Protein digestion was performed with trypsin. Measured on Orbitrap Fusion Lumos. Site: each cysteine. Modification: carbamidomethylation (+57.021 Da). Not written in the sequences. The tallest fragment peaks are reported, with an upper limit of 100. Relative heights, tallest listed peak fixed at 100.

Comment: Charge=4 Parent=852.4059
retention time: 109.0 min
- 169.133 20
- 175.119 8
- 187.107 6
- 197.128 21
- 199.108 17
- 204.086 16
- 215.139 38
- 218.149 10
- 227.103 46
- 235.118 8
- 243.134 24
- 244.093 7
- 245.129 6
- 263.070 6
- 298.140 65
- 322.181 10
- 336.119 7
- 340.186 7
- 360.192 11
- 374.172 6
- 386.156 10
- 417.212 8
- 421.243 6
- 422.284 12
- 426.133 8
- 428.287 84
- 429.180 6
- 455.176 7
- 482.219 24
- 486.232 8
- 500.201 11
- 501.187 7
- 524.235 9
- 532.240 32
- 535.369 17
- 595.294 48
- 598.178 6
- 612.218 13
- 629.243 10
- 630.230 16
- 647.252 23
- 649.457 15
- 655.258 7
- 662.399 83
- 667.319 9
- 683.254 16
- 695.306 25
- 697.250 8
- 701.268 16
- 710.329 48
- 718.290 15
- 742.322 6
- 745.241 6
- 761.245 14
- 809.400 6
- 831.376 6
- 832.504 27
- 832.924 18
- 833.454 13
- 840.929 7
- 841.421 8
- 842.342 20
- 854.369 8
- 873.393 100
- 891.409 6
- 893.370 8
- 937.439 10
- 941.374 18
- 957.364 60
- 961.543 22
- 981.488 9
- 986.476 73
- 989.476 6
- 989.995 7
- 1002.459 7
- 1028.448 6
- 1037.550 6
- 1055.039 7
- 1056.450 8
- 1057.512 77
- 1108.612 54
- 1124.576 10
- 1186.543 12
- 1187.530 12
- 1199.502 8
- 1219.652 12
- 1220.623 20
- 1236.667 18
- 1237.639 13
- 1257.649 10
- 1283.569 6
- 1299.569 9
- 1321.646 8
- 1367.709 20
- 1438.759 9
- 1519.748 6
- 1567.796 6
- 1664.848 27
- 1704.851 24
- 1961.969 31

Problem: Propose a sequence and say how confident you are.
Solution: ELPVYGDYM(+15.99)DVFPEAPEAMQFEGLPHPLAK
Certainty: very high

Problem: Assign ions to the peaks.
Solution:
215.14 a2
218.15 y2
243.13 b2
298.14 internal-PEA
322.18 b3-H2O
336.12 internal-YGD
340.19 b3
360.19 internal-PVY
374.17 internal-FPE
417.21 internal-PVYG
421.24 b4-H2O
426.13 internal-DYM(+15.99)
428.29 y4
429.18 internal-PEAM
524.24 internal-PEAPE
532.24 internal-PVYGD
662.40 y6
695.31 internal-PVYGDY
832.50 y8
832.92 y15(2+)
937.44 b8
961.54 y9
981.49 y18(2+)
1055.04 y19(2+)
1108.61 y10
1199.50 b10
1219.65 y11-NH3
1236.67 y11
1367.71 y12
1438.76 y13
1567.80 y14
1664.85 y15
1961.97 y18

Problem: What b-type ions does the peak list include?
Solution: b2, b3, b8 and b10.

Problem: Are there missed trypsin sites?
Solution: No missed cleavages.

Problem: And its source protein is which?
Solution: Uncharacterized protein (g.14810, A0A1B6EMM2, Cuerna arida), residues 86 to 115.